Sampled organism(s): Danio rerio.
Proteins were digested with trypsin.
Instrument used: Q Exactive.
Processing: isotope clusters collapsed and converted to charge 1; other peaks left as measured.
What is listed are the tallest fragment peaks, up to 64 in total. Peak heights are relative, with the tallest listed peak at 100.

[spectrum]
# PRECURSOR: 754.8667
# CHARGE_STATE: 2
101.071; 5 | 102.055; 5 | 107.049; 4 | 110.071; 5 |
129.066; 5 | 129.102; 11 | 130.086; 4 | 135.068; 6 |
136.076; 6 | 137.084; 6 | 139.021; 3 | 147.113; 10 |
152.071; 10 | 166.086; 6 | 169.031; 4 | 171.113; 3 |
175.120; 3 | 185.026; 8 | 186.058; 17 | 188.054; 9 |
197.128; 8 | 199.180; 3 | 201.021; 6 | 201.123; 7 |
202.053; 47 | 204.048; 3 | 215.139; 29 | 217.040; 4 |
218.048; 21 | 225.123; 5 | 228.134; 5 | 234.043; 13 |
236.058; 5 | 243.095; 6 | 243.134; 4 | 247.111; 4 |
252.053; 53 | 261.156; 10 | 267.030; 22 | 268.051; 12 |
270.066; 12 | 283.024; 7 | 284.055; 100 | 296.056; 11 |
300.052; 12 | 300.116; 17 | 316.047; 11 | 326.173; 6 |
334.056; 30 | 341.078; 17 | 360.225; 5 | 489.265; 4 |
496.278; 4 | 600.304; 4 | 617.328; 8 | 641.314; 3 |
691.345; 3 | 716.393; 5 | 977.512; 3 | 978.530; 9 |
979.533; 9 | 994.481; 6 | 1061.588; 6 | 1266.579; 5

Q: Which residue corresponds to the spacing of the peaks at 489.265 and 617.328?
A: The step is 128.063; glutamine (Q) has residue mass 128.059 and matches it.

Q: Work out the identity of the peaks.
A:
147.113 y1 +K
261.156 y2 +N
360.225 y3 +V
489.265 y4 +E
617.328 y5 +Q
716.393 y6 +V
994.481 y8 +DY
243.134 b2 +EI
129.102 y1-18
130.086 y1-17
600.304 y5-17
225.123 b2-18
102.055 a1
215.139 a2
101.071 immonium Q
136.076 immonium Y

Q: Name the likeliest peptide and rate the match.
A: EISGQDYVQEVNK (prob. 0.99)

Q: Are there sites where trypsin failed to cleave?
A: Zero missed sites.

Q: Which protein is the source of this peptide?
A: Phosducin-like protein 3 (pdcl3, Q6P268), residues 94 to 106.